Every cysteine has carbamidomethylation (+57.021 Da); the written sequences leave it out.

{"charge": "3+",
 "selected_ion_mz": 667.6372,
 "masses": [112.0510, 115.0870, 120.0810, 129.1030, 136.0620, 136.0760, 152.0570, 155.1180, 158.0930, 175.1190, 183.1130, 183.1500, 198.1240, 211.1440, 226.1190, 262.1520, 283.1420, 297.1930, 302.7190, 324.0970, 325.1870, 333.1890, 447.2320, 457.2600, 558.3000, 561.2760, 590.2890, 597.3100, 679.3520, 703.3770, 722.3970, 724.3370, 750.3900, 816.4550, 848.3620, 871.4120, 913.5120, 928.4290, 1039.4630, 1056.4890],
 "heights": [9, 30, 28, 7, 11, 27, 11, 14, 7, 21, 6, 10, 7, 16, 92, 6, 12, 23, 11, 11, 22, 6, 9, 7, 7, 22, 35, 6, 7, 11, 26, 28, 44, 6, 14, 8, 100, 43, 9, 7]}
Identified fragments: y1+ at 175.1190, y2+ at 262.1520, y3+ at 333.1890, y4+ at 447.2320, y5+ at 561.2760, y6+ at 724.3370, y7+ at 871.4120, y8+ at 928.4290, y9+ at 1056.4890, b8+ at 848.3620, y1-NH3+ at 158.0930, y9-NH3+ at 1039.4630, b7-H3PO4+ at 679.3520, b8-H3PO4+ at 750.3900, int(PQ-CO) at 198.1240, int(PQ) at 226.1190, int(PQG) at 283.1420, imm(F) at 120.0810, imm(Y) at 136.0760
Leading candidate: ADS[+79.9663]LRGPAPQGFYNNASR
Assignment confidence: 0.99
Also possible: none
Modifications: phosphorylation on S3; Formula: C82H126N27O30P; Calculated mass: 1999.8902 Da; Explained intensity: 51%; Measured neutral mass: 1999.890 Da

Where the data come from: Source species: Neurospora crassa. Recorded for this sample: strain: FGSC 2489; genotype: wild type; medium: Vogel's salts, pre-grown on 2% sucrose; treatment: D-xylose; dose: 2 mM; time: 2 minute; extract: IMAC phosphopeptide enrichment. The digest was prepared with trypsin. What were the spectra measured on? Q Exactive.